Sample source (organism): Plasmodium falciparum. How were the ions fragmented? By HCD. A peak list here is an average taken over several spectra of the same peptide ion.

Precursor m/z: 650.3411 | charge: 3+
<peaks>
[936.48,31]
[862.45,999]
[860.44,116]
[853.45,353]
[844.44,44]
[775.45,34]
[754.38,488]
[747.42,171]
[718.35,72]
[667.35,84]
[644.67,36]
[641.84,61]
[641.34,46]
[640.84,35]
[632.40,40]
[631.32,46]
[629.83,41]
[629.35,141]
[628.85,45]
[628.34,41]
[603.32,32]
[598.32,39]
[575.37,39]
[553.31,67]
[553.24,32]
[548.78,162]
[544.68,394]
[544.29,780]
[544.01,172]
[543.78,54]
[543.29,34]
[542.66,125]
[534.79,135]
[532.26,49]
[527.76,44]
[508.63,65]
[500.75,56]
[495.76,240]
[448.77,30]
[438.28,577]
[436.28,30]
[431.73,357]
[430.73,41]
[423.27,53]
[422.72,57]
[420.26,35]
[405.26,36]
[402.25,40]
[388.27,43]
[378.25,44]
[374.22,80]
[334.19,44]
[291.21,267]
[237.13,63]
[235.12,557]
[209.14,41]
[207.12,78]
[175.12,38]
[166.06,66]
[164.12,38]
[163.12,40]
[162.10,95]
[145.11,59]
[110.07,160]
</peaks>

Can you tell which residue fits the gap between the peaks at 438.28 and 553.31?
The difference is 115.03, which corresponds to aspartate (D), residue mass 115.03.

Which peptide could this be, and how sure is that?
{"[+144.1021]-SK[+144.1021]QDDPHVSNDFK[+144.1021]": "99%"}

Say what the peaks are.
291.21 y1
438.28 y2
553.31 y3
667.35 y4
754.38 y5
853.45 y6
495.76 y7^2+
544.29 y8^2+
632.40 b3
747.42 b4
374.22 b4^2+
862.45 b5
431.73 b5^2+
548.78 b7^2+
598.32 b8^2+
641.84 b9^2+
844.44 b5-18
422.72 b5-18^2+
644.67 precursor-17^3+
207.12 PH-28 internal
209.14 HV-28 internal
235.12 PH internal
237.13 HV internal
334.19 PHV internal
631.32 K[+144.1021]QDD internal
110.07 Imm-H
145.11 whole tag

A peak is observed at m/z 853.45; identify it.
m/z 853.45 is y6: the last 6 residues (VSNDFK), charge 1+.